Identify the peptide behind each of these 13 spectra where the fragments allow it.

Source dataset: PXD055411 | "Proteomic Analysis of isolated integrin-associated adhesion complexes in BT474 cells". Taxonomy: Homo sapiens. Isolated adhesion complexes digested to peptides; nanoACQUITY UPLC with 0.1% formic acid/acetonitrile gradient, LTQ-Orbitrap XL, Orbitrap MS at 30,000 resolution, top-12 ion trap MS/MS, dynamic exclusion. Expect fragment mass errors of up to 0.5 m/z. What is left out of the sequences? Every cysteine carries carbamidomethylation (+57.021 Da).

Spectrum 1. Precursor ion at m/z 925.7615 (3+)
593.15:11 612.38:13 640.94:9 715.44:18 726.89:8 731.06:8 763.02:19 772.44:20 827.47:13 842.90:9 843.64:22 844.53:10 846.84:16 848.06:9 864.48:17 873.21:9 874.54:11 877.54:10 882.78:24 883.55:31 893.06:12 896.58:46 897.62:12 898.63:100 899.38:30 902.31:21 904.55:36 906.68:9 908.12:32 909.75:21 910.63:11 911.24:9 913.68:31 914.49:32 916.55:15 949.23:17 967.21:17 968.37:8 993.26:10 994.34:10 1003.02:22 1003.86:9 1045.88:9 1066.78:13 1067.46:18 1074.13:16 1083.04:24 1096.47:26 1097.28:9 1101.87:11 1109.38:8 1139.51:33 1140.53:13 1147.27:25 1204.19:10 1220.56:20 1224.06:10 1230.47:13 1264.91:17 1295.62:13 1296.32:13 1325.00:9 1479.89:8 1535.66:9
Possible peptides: unidentified
Neutral mass: 2774.263 Da

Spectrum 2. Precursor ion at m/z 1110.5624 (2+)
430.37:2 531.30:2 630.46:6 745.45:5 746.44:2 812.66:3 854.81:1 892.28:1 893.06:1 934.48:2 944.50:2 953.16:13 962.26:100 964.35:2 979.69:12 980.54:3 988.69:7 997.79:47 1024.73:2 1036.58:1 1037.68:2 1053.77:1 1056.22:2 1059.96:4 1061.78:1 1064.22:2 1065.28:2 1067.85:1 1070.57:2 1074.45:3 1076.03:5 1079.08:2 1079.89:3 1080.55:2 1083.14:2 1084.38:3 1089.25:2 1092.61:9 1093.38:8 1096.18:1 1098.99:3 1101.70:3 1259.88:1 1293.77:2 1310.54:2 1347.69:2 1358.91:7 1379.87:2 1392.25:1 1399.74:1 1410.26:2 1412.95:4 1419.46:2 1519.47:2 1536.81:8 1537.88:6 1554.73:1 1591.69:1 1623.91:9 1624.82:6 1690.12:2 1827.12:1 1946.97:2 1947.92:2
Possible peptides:
* LLAPSDSP(ox)EW(ox)LSFDVTGVVR (prob. 0.65)
* LLAP(ox)SDSP(ox)EWLSFDVTGVVR (prob. 0.35)
Neutral mass: 2219.110 Da
Identified fragments (best match): y5 = 531.30; y6 = 630.46; y7 = 745.45; y7 M+1 = 746.44; y14^2 = 812.66; y17-H2O^2 = 953.16; y17^2 = 962.26; y9 = 979.69; y9 M+1 = 980.54; y18-H2O^2 = 988.69; y18^2 = 997.79; y10 = 1092.61; precursor-H2O^2 = 1101.70; y13 = 1536.81; y13 M+1 = 1537.88; y14 = 1623.91; y14 M+1 = 1624.82; b18 = 1946.97; b18 M+1 = 1947.92

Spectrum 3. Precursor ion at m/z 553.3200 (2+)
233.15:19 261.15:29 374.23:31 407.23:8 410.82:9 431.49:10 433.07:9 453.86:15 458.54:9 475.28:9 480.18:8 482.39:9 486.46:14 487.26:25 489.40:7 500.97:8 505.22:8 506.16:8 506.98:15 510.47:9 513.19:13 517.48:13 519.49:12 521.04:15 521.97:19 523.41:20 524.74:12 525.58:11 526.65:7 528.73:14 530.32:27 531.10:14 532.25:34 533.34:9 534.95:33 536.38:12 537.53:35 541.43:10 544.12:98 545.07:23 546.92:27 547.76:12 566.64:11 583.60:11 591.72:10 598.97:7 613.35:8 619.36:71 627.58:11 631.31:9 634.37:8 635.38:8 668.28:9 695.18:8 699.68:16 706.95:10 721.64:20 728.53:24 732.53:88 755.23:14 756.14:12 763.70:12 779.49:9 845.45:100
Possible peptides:
* FLILPDMLK(ox) (prob. 0.99)
Bond coverage: 4 of 8
Neutral mass: 1104.625 Da
Identified fragments: a2 = 233.15; b2 = 261.15; b3 = 374.23; y3 = 407.23; b4 = 487.26; y4-NH3 = 505.22; precursor-H2O^2 = 544.12; y5 = 619.36; y6 = 732.53; y7 = 845.45

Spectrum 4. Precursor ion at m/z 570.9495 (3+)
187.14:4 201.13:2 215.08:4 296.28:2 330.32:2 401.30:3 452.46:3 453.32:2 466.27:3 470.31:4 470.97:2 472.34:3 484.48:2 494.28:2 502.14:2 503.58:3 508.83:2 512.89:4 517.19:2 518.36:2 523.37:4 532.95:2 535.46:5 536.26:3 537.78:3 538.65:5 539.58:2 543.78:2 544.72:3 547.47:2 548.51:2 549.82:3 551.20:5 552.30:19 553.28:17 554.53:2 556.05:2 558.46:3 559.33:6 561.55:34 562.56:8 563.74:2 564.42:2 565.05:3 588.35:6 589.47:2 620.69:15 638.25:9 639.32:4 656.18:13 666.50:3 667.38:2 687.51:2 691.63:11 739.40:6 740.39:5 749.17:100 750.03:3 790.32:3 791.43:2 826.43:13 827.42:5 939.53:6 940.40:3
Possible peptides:
* DVDAAYMNK(ox)VELQAK (prob. 0.70)
* DVDSAYMNKVELQAK (prob. 0.25)
Neutral mass: 1709.827 Da
Identified fragments (best match): a2 = 187.14; b2 = 215.08; b4 = 401.30; b5 = 472.34; b9^2 = 512.89; y5 = 588.35; y5 M+1 = 589.47; y10^2 = 620.69; y11^2 = 656.18; y6 = 687.51; y12^2 = 691.63; y13^2 = 749.17

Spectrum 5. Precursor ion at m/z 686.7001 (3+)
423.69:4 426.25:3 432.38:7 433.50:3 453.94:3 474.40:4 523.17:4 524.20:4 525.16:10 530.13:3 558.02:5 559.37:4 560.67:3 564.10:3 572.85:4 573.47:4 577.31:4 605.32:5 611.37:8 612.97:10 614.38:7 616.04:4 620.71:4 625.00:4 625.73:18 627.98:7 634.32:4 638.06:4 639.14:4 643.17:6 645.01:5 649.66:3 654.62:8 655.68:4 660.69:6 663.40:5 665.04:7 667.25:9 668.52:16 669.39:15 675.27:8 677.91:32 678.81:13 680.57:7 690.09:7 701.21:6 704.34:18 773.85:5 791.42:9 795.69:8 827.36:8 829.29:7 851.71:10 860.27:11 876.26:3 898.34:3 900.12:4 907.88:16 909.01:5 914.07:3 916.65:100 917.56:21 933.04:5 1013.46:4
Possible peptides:
* IIIEDLLEATRSPEVGM(ox)R (prob. 0.65)
* IIIEDLLEATRSP(ox)EVGMR (prob. 0.30)
Neutral mass: 2057.078 Da
Identified fragments (best match): b11-H2O^2 or b11-NH3^2 = 625.73; b12^2 = 677.91; y6 = 704.34; y7 = 791.42; y15^2 or b16-H2O^2 = 860.27; y16^2 = 916.65

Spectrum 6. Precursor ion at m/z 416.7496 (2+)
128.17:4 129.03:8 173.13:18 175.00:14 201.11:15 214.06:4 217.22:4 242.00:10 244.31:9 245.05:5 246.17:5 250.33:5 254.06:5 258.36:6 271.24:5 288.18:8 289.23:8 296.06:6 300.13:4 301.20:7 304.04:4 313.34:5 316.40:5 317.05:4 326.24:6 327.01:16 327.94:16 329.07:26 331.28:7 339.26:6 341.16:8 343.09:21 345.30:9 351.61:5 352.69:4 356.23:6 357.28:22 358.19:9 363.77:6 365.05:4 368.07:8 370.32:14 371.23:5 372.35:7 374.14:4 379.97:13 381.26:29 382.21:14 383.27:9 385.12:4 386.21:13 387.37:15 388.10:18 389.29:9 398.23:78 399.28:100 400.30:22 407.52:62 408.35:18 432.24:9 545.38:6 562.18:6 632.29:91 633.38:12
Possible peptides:
* SISISVAR (prob. 0.90)
Bond coverage: 5 of 7
Neutral mass: 831.485 Da
Identified fragments: a2 = 173.13; y1 = 175.00; b2 = 201.11; b3 = 288.18; y3 = 345.30; precursor-H2O^2 = 407.52; y4 = 432.24; y5 = 545.38; y6 = 632.29; y6 M+1 = 633.38

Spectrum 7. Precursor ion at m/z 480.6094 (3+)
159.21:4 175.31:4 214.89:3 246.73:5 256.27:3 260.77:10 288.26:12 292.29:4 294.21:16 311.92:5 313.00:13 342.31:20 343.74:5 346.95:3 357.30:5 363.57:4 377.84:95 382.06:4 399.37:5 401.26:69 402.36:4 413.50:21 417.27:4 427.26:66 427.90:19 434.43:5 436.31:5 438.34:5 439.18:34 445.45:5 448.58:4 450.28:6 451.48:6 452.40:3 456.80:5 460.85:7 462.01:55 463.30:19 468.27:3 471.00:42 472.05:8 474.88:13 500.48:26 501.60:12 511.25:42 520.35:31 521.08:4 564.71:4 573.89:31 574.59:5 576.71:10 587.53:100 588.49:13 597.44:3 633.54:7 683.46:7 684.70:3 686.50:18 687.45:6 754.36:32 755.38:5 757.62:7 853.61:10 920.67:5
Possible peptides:
* SRPSRGP(ox)ALTP(ox)IR (prob. 0.50)
* SRP(ox)SRGPALTP(ox)IR (prob. 0.35)
* something unlisted (prob. 0.15)
Neutral mass: 1438.806 Da
Identified fragments (best match): y2 = 288.26; y6^2 = 343.74; b7^2 = 377.84; y3 = 401.26; y3 M+1 = 402.36; b8^2 = 413.50; precursor-H2O^3 = 474.88; b10-H2O^2 = 511.25; b10^2 = 520.35; b11^2 = 576.71; y5-H2O = 597.44; b12^2 = 633.54; y6 = 686.50; y6 M+1 = 687.45; b7 = 754.36; b7 M+1 = 755.38

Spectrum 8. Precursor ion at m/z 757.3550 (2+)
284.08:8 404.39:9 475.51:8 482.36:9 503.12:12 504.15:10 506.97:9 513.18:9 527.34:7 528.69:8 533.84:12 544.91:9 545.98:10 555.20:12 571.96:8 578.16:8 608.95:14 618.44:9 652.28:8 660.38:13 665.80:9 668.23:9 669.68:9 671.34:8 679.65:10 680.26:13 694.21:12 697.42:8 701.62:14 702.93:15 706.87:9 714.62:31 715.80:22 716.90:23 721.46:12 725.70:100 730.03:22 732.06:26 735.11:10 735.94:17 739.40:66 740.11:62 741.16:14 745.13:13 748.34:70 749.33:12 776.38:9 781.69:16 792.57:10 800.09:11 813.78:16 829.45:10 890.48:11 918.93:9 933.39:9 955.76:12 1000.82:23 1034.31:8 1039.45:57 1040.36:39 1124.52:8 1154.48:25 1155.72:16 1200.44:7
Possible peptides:
* M(ox)IVDPVEPHGEMK(ox) (prob. 0.99)
Bond coverage: 5 of 12
Neutral mass: 1512.695 Da
Identified fragments: y10^2 = 578.16; b6 = 671.34; y6 = 714.62; precursor-H2O^2 = 748.34; b9 = 1034.31; y9 = 1039.45; y9 M+1 = 1040.36; y10 = 1154.48

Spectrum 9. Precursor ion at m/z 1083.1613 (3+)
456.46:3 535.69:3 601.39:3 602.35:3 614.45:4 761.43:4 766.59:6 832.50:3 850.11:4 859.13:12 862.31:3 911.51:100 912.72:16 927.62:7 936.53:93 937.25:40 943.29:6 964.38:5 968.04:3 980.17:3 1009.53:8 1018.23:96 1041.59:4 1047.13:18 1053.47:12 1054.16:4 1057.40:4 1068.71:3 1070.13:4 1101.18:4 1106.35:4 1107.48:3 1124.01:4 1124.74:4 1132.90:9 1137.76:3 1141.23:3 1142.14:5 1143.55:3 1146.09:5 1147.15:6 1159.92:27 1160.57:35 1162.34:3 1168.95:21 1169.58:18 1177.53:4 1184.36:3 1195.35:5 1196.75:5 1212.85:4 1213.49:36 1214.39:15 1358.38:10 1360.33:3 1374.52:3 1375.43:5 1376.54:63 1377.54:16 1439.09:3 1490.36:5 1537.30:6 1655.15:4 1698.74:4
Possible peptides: no reliable match
Neutral mass: 3246.462 Da

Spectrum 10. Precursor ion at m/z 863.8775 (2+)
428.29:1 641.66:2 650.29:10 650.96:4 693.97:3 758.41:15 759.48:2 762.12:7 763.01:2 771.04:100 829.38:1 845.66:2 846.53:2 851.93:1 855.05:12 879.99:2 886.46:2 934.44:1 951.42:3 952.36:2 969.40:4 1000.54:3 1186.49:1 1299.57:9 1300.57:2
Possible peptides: unidentified
Neutral mass: 1725.740 Da

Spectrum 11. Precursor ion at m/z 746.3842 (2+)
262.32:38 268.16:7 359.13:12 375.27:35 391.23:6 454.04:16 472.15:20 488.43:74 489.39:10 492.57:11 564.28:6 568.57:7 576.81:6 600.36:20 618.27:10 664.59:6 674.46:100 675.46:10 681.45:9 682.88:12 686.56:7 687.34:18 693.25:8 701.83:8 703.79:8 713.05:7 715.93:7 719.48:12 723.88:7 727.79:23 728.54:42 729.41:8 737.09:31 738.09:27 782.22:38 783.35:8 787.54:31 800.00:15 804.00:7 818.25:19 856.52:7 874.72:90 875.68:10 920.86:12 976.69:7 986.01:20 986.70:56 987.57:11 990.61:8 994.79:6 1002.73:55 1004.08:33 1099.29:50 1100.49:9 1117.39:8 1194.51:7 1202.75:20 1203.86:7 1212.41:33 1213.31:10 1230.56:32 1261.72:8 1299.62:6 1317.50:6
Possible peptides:
* ECSLQSLWLLSR (prob. 0.99)
Bond coverage: 8 of 11
Neutral mass: 1490.754 Da
Identified fragments: y2 = 262.32; b3-H2O = 359.13; y3 = 375.27; b4-H2O = 472.15; y4 = 488.43; y4 M+1 = 489.39; b5-H2O = 600.36; b5 = 618.27; y5 = 674.46; y5 M+1 = 675.46; b6-H2O = 687.34; precursor-H2O^2 = 737.09; y6 = 787.54; b7 = 818.25; y7-H2O = 856.52; y7 = 874.72; y7 M+1 = 875.68; y8 = 1002.73; b9 = 1117.39; y10 = 1202.75; y10 M+1 = 1203.86; b10 = 1230.56; b11-H2O = 1299.62

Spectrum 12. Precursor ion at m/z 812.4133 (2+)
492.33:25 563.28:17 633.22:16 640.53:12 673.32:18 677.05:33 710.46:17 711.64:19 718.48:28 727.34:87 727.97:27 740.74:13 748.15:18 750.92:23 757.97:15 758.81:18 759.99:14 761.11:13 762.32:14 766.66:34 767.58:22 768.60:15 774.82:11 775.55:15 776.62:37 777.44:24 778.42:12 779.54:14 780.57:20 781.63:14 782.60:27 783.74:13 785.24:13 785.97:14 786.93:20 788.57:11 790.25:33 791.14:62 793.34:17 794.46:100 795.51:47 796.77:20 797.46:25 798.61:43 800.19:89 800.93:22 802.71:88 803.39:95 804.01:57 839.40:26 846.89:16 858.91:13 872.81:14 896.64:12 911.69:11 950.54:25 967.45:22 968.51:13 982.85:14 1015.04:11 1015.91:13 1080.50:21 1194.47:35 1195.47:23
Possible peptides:
* AVTSANIQEFAGCKK (prob. 0.99)
Bond coverage: 9 of 14
Neutral mass: 1622.812 Da
Identified fragments: y4 = 492.33; y5 = 563.28; y12^2 = 677.05; y6 = 710.46; y13^2 = 727.34; b8 = 785.24; precursor-H2O^2 = 803.39; y7 = 839.40; y8 = 967.45; y8 M+1 = 968.51; y9 = 1080.50; y10 = 1194.47; y10 M+1 = 1195.47

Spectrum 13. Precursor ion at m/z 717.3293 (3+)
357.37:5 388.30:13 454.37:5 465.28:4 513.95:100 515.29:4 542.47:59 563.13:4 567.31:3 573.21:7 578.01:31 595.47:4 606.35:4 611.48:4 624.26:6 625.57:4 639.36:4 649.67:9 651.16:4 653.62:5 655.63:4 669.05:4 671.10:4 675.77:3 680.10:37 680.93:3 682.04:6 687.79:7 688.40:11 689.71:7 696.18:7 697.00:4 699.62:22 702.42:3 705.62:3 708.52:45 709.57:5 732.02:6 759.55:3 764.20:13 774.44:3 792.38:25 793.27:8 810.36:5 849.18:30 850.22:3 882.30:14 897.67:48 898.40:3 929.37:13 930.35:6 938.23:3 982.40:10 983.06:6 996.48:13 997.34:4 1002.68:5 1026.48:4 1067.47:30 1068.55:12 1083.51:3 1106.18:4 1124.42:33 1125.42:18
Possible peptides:
* GEP(ox)GPP(ox)GPAGFAGPP(ox)GADGQP(ox)GAK (prob. 0.60)
* GEP(ox)GP(ox)PGPAGFAGPP(ox)GADGQP(ox)GAK (prob. 0.30)
* GEPGP(ox)P(ox)GPAGFAGPP(ox)GADGQP(ox)GAK (prob. 0.05)
Neutral mass: 2148.966 Da
Identified fragments (best match): y4 = 388.30; b5 = 454.37; y11^2 = 513.95; y12^2 = 542.47; b6 = 567.31; y6 = 573.21; y13^2 = 578.01; b7 = 624.26; y15^2 = 680.10; y7 = 688.40; y17^2 = 764.20; b9 or y18^2 = 792.38; y19^2 or b10 = 849.18; b20^2 = 882.30; y20^2 = 897.67; y10 = 929.37; y10 M+1 = 930.35; y22^2 = 982.40; b11 = 996.48; b11 M+1 = 997.34; y11 = 1026.48; b12 = 1067.47; b12 M+1 = 1068.55; y12 = 1083.51; b13 = 1124.42; b13 M+1 = 1125.42